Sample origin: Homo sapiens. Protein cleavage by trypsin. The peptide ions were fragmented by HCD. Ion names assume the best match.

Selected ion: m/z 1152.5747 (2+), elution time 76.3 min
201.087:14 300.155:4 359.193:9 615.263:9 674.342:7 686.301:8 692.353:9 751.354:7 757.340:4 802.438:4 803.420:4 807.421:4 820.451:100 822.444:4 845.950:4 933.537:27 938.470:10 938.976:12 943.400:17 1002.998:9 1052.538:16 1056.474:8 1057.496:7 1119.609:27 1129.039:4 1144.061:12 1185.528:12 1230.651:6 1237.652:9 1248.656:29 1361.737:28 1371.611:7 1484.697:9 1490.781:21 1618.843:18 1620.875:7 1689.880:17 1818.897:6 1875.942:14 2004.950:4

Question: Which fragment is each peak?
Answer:
y6+ 820.451
y7+ +L 933.537
y8+ +W 1119.609
y9+ +E 1248.656
y10+ +I 1361.737
y11+ +E 1490.781
y12+ +Q 1618.843
y13+ +A 1689.880
y14+ +E 1818.897
y15+ +G 1875.942
y15++ 938.470
y16++ +E 1002.998
y17++ +V 1052.538
b2+ +AE 201.087
b3+ +V 300.155
b6+ +EGE 615.263
b7+ +A 686.301
b9+ +QE 943.400
b10+ +I 1056.474
b11+ +E 1185.528
b12+ +W 1371.611
b13+ +L 1484.697
y6-NH3+ 803.420
y9-H2O+ 1230.651
parent-NH3++ 1144.061
int(PFRC[Carbamidomethyl]I) 674.342
y15++ M+1 938.976

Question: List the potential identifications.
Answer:
#1 AEVEGEAQEIEWLPFRC[Carbamidomethyl]IK	0.99